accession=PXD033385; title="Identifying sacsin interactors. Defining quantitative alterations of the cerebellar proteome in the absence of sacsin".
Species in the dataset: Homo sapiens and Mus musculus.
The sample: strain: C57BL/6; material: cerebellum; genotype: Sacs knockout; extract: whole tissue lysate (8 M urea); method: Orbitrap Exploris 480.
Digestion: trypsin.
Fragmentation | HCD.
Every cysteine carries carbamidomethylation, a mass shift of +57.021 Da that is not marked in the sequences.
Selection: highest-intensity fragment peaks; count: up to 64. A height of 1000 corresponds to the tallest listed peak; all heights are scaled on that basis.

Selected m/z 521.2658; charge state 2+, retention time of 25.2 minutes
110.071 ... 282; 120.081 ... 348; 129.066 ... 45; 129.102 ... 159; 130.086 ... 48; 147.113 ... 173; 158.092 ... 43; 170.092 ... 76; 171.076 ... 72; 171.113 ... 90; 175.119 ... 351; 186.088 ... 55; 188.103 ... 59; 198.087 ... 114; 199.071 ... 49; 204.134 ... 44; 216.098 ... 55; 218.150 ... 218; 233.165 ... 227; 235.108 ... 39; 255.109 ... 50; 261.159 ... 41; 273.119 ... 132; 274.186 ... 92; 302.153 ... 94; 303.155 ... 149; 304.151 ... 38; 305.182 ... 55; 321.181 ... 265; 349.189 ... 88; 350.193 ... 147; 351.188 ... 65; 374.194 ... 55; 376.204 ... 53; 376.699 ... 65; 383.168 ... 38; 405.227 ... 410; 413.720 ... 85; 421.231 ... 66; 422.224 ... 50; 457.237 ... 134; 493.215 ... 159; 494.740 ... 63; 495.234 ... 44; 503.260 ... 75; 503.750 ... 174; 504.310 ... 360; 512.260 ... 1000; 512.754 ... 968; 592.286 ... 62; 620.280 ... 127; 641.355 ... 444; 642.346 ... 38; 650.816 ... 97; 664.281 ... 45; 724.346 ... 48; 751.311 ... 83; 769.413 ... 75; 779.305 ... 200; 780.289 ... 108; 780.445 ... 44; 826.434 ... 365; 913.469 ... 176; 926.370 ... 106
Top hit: QSGQHVMVR
Reliability: 99%
Modified residues: none
Elemental formula: C42H72N16O13S
Theoretical neutral mass: 1040.5185 Da
Precursor mass error: -1.4 ppm
Share of listed intensity explained: 58%
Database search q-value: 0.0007
From protein: Vesicle-fusing ATPase (Nsf, P46460)
Protein's organism: Mus musculus
Precursor neutral mass: 1040.517 Da
Interpreted peaks:
110.071 imm H
158.092 y1-17
175.119 y1
186.088 internal GQ
188.103 a2
198.087 b2-18
199.071 b2-17
216.098 b2
255.109 b3-18
273.119 b3
274.186 y2
321.181 y5(2+)
376.699 y6-17(2+)
383.168 b4-18
405.227 y3
413.720 y7(2+)
457.237 y8(2+)
512.260 precursor-18(2+)
512.754 precursor-17(2+)
620.280 b6-17
641.355 y5
751.311 b7-17
769.413 y6
826.434 y7
913.469 y8